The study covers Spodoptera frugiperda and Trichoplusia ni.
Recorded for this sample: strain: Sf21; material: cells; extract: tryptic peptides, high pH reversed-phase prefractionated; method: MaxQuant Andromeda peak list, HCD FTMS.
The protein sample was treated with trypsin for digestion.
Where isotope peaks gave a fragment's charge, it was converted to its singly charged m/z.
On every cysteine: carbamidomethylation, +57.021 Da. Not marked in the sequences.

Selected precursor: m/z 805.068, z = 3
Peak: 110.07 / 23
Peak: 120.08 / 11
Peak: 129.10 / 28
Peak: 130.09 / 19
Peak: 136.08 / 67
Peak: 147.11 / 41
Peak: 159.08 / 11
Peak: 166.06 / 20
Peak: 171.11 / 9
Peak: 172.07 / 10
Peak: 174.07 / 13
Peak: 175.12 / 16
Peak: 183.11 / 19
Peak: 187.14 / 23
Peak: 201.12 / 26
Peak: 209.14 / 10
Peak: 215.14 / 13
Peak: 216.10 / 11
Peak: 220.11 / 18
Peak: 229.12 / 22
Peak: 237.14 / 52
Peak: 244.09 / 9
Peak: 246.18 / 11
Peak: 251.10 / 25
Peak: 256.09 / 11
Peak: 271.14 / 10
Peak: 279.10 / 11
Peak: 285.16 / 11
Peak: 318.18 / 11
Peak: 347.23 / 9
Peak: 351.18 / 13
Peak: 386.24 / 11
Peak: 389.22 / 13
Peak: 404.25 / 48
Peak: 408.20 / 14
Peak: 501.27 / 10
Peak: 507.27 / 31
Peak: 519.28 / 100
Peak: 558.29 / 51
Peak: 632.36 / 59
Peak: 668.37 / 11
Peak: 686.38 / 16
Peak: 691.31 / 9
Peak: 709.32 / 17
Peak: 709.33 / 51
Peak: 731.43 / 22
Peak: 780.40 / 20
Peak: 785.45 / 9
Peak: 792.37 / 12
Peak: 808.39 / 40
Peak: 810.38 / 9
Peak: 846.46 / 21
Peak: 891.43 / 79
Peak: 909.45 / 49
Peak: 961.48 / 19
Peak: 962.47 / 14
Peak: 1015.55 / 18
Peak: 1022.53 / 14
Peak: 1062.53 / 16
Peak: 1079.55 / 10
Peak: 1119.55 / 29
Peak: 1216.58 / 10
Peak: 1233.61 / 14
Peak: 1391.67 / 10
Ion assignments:
ion	m/z
y1 +K	147.11
y2 +V	246.18
y3 +T	347.23
y4 +G	404.25
y5 +N[Deamidated]	519.28
y6 +L	632.36
y7 +V	731.43
y8 +D	846.46
y9 +D	961.48
y10 +T	1062.53
y11 +G	1119.55
y12 +N	1233.61
y14 +GT	1391.67
b2 +VH	237.14
b3 +N	351.18
b4 +G	408.20
b5 +V	507.27
b7 +SD	709.33
b8 +V	808.39
b9 +T	909.45
b10 +L	1022.53
b11 +G	1079.55
y1-H2O	129.10
y1-NH3	130.09
y4-H2O	386.24
y5-H2O	501.27
y12-NH3	1216.58
b7-H2O	691.31
a2	209.14
a8	780.40
GT internal	159.08
LG internal	171.11
NG internal	172.07
VT-H2O internal	183.11
TL-CO internal	187.14
VT internal	201.12
TL internal	215.14
TN internal	216.10
LN[Deamidated] internal	229.12
NGV internal	271.14
imm(H)	110.07
Proposed peptide: VHNGVSDVTLGTNGTDDVLN[Deamidated]GTVK
Assignment confidence: near certain
Modified residues: deamidation on N20 | Molecular formula: C100H165N29O40 | Calculated monoisotopic mass: 2412.1769 Da | Explained intensity: 67% | Backbone bonds with an ion: 21 of 23 | Observed mass: 2412.182 Da | Residues whose order the peaks leave open: V1-H2, S6-D7